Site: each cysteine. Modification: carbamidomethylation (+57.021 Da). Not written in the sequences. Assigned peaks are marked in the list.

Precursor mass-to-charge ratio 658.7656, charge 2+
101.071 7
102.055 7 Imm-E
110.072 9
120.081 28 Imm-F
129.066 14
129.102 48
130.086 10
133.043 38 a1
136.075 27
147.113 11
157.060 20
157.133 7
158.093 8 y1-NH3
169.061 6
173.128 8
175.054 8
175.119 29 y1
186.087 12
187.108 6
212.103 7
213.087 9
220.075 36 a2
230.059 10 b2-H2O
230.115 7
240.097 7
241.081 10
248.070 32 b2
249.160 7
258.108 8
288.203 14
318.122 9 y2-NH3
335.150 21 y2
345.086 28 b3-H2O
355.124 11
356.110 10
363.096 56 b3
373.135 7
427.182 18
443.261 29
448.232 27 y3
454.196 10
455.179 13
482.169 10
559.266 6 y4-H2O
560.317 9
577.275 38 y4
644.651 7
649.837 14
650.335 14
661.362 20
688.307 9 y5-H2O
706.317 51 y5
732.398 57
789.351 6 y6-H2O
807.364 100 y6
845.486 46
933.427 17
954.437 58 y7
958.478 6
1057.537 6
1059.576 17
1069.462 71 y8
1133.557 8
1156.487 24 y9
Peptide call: CSDFTEEICR
Confidence in the match: 99%
Modified residues: only the fixed ones | Elemental formula: C52H81N15O21S2 | Theoretical neutral mass: 1315.5173 Da | Intensity explained: 54% | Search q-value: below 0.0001 | Species: Mus musculus | Neutral mass: 1315.517 Da | Order not shown by the fragments: none

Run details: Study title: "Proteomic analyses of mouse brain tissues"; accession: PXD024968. Sample from Mus musculus. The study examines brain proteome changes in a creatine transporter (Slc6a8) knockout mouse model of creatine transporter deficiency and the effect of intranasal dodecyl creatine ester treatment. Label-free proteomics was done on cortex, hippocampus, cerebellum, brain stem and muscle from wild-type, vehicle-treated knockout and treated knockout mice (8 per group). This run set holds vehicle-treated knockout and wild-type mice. Proteolysis was carried out with trypsin. The peptide ions were fragmented by HCD; the mass spectrometer was Q Exactive HF.